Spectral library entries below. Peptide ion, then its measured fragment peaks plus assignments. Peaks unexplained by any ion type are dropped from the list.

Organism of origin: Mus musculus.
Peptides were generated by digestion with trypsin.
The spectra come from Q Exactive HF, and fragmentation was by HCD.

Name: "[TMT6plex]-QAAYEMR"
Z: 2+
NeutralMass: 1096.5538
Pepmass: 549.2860
peakList:
  - [136.076, 73, "immonium Y"]
  - [158.092, 46, "y1-NH3"]
  - [175.119, 92, "y1"]
  - [230.170, 62, "intact tag"]
  - [235.108, 8, "AY internal"]
  - [289.133, 38, "y2-NH3"]
  - [293.113, 17, "YE internal"]
  - [306.159, 100, "y2"]
  - [330.233, 22, "a1"]
  - [358.228, 41, "b1"]
  - [401.271, 7, "a2"]
  - [429.266, 47, "b2"]
  - [435.187, 7, "AAYE internal"]
  - [472.308, 12, "a3"]
  - [500.303, 80, "b3"]
  - [598.267, 6, "y4"]
  - [635.372, 17, "a4"]
  - [663.366, 44, "b4"]
  - [669.303, 9, "y5"]
  - [740.340, 17, "y6"]
  - [764.415, 11, "a5"]
  - [792.409, 30, "b5"]
Reliability: high

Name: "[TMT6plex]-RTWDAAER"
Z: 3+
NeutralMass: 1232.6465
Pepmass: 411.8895
peakList:
  - [158.092, 25, "y1-NH3"]
  - [159.092, 82, "immonium W"]
  - [173.092, 7, "AE-CO internal"]
  - [175.119, 100, "y1"]
  - [187.071, 9, "DA internal"]
  - [201.087, 10, "AE internal"]
  - [230.171, 24, "intact tag"]
  - [287.135, 13, "y2-NH3"]
  - [304.161, 11, "y2"]
  - [358.172, 9, "y3-NH3"]
  - [375.199, 28, "y3"]
  - [394.716, 40, "b4++"]
  - [430.234, 9, "b5++"]
  - [446.236, 71, "y4"]
  - [470.293, 23, "b2-NH3"]
  - [561.263, 34, "y5"]
  - [747.341, 7, "y6"]
  - [771.399, 16, "b4-NH3"]
  - [848.390, 9, "y7"]
Reliability: high